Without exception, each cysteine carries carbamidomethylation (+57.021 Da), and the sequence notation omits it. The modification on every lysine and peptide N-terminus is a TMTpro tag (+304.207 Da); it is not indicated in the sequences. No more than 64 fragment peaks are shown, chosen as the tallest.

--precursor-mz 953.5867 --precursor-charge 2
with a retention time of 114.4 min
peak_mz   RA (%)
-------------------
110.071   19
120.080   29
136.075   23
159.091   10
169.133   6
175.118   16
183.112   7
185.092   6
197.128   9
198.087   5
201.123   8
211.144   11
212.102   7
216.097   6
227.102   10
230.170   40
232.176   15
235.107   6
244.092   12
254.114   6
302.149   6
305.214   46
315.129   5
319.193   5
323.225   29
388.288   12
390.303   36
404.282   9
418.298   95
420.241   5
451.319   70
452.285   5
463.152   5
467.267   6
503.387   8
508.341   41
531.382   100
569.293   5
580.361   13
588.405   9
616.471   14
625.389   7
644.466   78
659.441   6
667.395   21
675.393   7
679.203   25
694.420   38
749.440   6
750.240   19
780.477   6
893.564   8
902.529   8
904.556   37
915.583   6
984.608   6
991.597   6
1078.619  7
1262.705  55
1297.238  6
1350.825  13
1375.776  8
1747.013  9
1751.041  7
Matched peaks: 451.319 y1 +K; 508.341 y2 +G; 694.420 y3 +W; 904.556 y5 +PL; 991.597 y6 +S; 1078.619 y7 +S; 1262.705 y9 +PS; 418.298 b1 +L; 531.382 b2 +L; 644.466 b3 +L; 915.583 b6 +PSS; 984.608 b7-H2O; 390.303 a1; 503.387 a2; 616.471 a3; 185.092 int(PS); 211.144 int(LP); 569.293 int(PSSSPL); 159.091 imm(W); 305.214 whole tag
Peptide call: LLLPSSSPLWGK
Est. probability: 99%
Formula: C78[13C]14H150N16[15N]4O22 | Monoisotopic mass: 1905.1585 Da | Share of listed intensity explained: 58% | Backbone bonds with an ion: 9 of 11 | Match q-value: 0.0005 | Source protein: Nucleolar complex protein 2 homolog (Noc2l, Q9WV70) | Taxon: Mus musculus | Measured neutral mass: 1905.159 Da | Order not fixed by the main ion series: P4-S5, P8-L9

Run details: The sample under study is from Mus musculus. The sample: material: chondrocytes; extract: total protein (unenriched); fraction: 06. The digestion used trypsin. Acquired on Orbitrap Fusion Lumos.